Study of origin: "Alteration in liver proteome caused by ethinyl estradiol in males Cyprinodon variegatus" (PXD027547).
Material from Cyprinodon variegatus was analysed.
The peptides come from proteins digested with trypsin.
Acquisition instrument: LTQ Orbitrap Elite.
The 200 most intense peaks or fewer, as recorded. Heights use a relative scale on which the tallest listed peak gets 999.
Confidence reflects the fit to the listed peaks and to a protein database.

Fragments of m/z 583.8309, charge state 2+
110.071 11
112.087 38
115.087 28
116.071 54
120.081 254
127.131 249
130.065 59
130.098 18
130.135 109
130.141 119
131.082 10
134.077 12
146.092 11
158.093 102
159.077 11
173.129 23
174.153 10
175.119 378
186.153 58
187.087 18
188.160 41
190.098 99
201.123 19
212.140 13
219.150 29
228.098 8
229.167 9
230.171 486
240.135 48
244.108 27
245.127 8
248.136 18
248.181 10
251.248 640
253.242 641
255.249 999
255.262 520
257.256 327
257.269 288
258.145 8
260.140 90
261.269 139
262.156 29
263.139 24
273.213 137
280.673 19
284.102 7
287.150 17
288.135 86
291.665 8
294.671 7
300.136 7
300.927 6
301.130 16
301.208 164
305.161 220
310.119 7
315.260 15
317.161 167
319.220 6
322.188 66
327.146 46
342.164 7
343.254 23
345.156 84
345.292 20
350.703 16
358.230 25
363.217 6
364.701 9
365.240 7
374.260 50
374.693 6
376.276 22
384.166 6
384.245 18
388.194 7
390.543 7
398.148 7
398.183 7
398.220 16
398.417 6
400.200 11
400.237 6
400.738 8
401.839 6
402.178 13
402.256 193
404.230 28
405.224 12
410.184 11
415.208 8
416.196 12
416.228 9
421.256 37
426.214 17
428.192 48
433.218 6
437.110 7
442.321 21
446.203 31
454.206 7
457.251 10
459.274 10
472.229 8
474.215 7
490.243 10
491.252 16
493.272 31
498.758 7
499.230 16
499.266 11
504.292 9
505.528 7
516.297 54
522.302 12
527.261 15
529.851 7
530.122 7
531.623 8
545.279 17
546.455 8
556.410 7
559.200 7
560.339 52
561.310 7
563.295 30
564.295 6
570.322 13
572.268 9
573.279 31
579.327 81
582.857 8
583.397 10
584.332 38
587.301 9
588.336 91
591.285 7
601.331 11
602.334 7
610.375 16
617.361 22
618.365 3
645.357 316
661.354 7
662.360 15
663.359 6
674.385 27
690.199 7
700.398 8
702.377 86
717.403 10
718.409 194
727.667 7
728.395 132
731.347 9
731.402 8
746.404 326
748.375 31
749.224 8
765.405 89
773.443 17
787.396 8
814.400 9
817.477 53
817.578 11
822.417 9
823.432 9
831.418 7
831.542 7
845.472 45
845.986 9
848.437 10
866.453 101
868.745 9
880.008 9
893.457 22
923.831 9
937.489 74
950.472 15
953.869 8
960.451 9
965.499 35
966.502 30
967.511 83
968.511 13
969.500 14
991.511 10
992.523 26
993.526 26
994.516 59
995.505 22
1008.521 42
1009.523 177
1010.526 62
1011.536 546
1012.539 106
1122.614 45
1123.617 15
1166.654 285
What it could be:
* (tmt)-ATWGTVFR (firm, 99%)
Mods: a TMT 6/10/11-plex tag on the N-terminus | Elemental formula: C52[13C]4H84N13[15N]O13 | Calculated mass: 1165.6447 Da | Error: +2.2 ppm | Bond coverage: 7 of 7 | Source protein: Phenylalanine-4-hydroxylase (A0A3Q2D4E9) | Location: 210-217 | Taxon: Cyprinodon variegatus | Measured neutral mass: 1165.647 Da
Fragment ions:
230.171,intact tag
175.119,y1
746.404,b5
645.357,b4
1166.654,precursor
120.081,imm(F)
127.131,reporter
305.161,y2-NH3
718.409,a5
402.256,b2
301.208,b1
273.213,a1
728.395,b5-H2O
130.141,reporter
130.135,reporter
158.093,y1-NH3
866.453,y7
588.336,b3
765.405,y6
345.156,internal-TWG
579.327,y5
322.188,y2
817.477,a6
560.339,a3
374.260,a2
240.135,internal-GTV-H2O
327.146,internal-TWG-H2O
845.472,b6
112.087,imm(R-NH3)
421.256,y3
748.375,y6-NH3
446.203,internal-TWGT
404.230,y3-NH3
617.361,a4
384.245,b2-H2O
570.322,b3-H2O
522.302,y4
848.437,y7-H2O
504.292,y4-H2O
258.145,internal-GTV
561.310,y5-H2O
374.693,y6-NH3²⁺
618.365,a4 isotope